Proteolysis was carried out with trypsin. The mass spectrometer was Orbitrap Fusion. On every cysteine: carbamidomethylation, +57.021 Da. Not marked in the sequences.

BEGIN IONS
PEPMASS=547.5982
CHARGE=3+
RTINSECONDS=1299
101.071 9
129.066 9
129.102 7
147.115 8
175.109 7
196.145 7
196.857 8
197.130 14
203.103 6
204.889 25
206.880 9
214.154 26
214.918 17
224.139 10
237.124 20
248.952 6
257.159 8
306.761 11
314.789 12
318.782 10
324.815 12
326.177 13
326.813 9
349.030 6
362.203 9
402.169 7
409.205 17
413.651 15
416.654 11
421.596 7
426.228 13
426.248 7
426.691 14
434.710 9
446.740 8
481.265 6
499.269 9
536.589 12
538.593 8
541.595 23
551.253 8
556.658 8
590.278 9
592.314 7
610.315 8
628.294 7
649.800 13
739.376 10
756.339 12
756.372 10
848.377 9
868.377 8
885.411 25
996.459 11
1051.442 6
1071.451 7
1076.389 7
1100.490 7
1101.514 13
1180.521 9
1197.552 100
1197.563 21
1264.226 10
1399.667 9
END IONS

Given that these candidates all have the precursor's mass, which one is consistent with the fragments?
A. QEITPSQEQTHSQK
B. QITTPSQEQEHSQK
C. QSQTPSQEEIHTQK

Answer: B
b and y ions matched: 3 for A, 10 for B and 1 for C.

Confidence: 0.99
Labelled peaks: 147.115 = y(1), 362.203 = y(3), 499.269 = y(4), 628.294 = y(5), 756.372 = y(6), 885.411 = y(7), 1100.490 = y(9), 1197.552 = y(10), 649.800 = y(11)^2, 1399.667 = y(12), 129.102 = y(1)-H2O, 868.377 = y(7)-NH3, 1180.521 = y(10)-NH3, 590.278 = y(10)-H2O^2, 224.139 = b(2)-H2O, 326.177 = b(3)-NH3, 426.228 = b(4)-H2O, 610.315 = b(6)-H2O, 739.376 = b(7)-NH3, 996.459 = b(9)-NH3, 101.071 = a(1), 214.154 = a(2), 541.595 = precursor-H2O^3, 175.109 = internal TT-CO, 203.103 = internal TT